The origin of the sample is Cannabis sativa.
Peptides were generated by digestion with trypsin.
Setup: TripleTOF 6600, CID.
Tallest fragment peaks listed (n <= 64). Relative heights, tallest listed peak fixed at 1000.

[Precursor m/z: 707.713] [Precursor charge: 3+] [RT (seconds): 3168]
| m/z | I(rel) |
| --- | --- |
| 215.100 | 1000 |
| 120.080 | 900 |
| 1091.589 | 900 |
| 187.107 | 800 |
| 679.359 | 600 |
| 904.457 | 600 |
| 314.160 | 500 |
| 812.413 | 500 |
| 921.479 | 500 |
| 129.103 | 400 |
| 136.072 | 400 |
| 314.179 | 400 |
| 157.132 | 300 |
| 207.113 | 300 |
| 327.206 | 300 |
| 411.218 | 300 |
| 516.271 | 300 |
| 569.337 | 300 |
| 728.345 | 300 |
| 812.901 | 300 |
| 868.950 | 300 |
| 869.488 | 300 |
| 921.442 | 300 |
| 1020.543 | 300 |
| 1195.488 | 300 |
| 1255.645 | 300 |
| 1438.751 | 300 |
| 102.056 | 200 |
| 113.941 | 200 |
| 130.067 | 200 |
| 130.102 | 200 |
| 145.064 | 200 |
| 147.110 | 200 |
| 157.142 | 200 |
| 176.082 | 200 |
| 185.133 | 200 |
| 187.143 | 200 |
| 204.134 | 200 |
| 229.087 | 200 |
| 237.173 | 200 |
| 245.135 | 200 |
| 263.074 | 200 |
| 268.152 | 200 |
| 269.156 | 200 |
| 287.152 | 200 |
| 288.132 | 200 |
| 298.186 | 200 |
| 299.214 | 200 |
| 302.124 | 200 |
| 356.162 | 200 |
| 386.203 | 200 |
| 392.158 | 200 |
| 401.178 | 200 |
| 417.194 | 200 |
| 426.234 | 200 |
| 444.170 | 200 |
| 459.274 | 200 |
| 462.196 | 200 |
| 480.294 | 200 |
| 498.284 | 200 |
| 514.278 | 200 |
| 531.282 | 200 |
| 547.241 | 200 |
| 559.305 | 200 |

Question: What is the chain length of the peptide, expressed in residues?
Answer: Residue count: 21.

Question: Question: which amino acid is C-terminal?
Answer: K, lysine.

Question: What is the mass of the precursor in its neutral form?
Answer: 2120.117 Da [(m/z − 1.00728) × 3].

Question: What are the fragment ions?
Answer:
* 147.110 = y1
* 204.134 = y2
* 679.359 = y6
* 921.479 = y8
* 1020.543 = y9
* 1091.589 = y10
* 1438.751 = y13
* 812.413 = y16^2
* 868.950 = y17^2
* 904.457 = y18^2
* 215.100 = b2
* 498.284 = b5
* 569.337 = b6
* 129.103 = y1-18
* 187.107 = a2
* 102.056 = immonium E
* 120.080 = immonium F

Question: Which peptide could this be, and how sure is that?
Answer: DVVALAGGPSYAVELGRFDGK
Conf.: firm, 99%